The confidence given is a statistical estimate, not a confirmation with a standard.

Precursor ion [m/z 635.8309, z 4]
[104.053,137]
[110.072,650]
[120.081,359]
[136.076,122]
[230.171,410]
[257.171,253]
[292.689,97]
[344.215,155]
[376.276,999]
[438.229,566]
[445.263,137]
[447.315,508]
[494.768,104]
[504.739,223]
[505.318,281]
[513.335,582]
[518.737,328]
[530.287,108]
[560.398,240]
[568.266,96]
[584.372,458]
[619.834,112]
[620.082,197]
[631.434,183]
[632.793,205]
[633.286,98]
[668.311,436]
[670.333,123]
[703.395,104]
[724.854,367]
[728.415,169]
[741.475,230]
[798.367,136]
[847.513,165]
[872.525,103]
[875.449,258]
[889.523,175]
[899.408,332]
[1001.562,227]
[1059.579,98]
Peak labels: 376.276 (y1 +K[TMT6plex]), 513.335 (y2 +H), 257.171 (y2 2+), 584.372 (y3 +A), 292.689 (y3 2+), 703.395 (y10 2+), 344.215 (b1 +[TMT6plex]-N), 670.333 (b4 +PND), 899.408 (b6 +ND), 518.737 (b7 2+ +H), 568.266 (b8 2+ +V), 632.793 (b9 2+ +E), 668.311 (b10 2+ +A), 724.854 (b11 2+ +I), 619.834 (parent-CH4SO 4+), 104.053 (immonium M), 110.072 (immonium H), 120.081 (immonium F), 230.171 (cleaved tag), 620.082 (parent-CH4SO 4+ isotope)
Peptide candidates:
- [TMT6plex]-NPNDNDHVEAIFM[Oxidation]TLAHK[TMT6plex] - 99%
Explained intensity: 61% | Backbone bonds with an ion: 11 of 17 | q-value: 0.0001 | Observed mass: 2539.294 Da | Order not fixed by the main ion series: P2-D4, N5-D6, F12-L15

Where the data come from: The sample derives from Rattus norvegicus. Recorded for this sample: material: adenohypophysis; multiplexed conditions: negative control and GnRH (gonadorelin) treated. Protease for the digest: trypsin. Acquired on Q Exactive HF with HCD.